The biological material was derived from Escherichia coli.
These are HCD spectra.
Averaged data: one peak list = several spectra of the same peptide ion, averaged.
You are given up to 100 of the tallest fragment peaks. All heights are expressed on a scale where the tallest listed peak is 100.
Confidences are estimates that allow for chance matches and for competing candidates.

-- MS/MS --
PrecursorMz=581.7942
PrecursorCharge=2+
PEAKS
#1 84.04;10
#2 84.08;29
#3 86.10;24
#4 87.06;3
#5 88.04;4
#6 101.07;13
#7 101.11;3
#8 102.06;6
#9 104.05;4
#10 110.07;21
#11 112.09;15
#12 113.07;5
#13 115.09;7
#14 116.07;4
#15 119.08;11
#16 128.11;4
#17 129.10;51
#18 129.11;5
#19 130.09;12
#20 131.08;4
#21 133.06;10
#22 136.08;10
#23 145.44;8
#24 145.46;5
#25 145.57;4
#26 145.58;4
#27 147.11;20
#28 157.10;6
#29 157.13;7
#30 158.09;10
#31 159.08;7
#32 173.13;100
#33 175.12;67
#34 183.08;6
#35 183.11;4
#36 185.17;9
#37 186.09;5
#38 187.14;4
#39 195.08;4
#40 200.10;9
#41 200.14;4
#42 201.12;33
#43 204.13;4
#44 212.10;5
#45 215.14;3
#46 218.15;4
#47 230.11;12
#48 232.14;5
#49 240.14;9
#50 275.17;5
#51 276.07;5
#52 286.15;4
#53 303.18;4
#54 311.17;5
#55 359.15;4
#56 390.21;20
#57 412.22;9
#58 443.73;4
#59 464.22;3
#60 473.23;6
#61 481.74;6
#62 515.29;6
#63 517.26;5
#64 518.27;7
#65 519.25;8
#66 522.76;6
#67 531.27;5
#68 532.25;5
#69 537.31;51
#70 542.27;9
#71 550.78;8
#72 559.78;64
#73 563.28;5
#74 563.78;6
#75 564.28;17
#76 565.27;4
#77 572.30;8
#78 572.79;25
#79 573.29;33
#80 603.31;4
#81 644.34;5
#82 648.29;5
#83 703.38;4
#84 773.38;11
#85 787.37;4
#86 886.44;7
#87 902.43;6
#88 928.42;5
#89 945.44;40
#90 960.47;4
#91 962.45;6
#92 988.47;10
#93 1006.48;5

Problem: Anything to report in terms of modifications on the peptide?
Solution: None to report.

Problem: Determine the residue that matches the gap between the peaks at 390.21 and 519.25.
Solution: They sit 129.04 apart, and that matches glutamate (E) (residue mass 129.04).

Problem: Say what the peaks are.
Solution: y1 at 175.12; y2 at 303.18; y3 at 390.21; y4 at 519.25; y5 at 648.29; y8 2+ at 481.74; y9 2+ at 531.27; b2 at 201.12; b5 at 515.29; b6 at 644.34; b7 at 773.38; b9 at 988.47; y1-NH3 at 158.09; y2-NH3 at 286.15; y6-NH3 at 787.37; y8-NH3 at 945.44; y8-NH3 2+ at 473.23; y9-NH3 2+ at 522.76; b2-H2O at 183.11; b3-H2O at 240.14; a2 at 173.13; a9 at 960.47; prec-H2O 2+ at 572.79; prec-NH3 2+ at 573.29; immonium E-H2O at 84.04; immonium Q at 101.07; immonium E at 102.06; immonium R-NH3 at 112.09; immonium R at 129.11

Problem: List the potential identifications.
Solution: TVGTREESQR (prob. 0.99)

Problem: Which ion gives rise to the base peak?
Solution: The peak at m/z 173.13 is assigned to a2, which represents the first 2 residues (TV), charge 1+, minus CO.

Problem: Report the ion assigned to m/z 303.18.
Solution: The identity of the m/z 303.18 peak is y2: the last 2 residues (QR), charge 1+.

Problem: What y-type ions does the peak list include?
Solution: y1, y2, y3, y4, y5, y8 and y9.